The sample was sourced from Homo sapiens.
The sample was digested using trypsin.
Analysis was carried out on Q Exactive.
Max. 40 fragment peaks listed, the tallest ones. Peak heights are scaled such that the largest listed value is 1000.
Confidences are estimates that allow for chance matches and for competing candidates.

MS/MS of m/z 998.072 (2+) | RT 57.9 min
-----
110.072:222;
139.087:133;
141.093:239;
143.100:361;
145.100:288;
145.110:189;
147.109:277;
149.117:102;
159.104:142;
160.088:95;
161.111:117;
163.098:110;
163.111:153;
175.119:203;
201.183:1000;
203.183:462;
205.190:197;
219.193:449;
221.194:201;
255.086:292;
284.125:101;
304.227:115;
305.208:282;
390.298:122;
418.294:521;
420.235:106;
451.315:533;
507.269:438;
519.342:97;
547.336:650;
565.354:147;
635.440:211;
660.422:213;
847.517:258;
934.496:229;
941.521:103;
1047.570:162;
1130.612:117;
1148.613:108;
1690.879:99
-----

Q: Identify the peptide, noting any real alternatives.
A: [+304.2054]-LEIC[+57.0215]NLTPDALK[+304.2054] 99%

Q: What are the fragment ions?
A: 451.32 y(1) +K[+304.2054] | 635.44 y(3) +AL | 847.52 y(5) +PD | 418.29 b(1) +[+304.2054]-L | 547.34 b(2) +E | 660.42 b(3) +I | 934.50 b(5) +C[+57.0215]N | 1047.57 b(6) +L | 1148.61 b(7) +T | 1130.61 b(7)-H2O | 390.30 a(1) | 519.34 a(2) | 284.13 int PDA | 305.21 intact tag

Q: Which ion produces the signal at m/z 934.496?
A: The peak at m/z 934.496 is the ion b(5), which here means the first 5 residues (LEICN), charge 1+.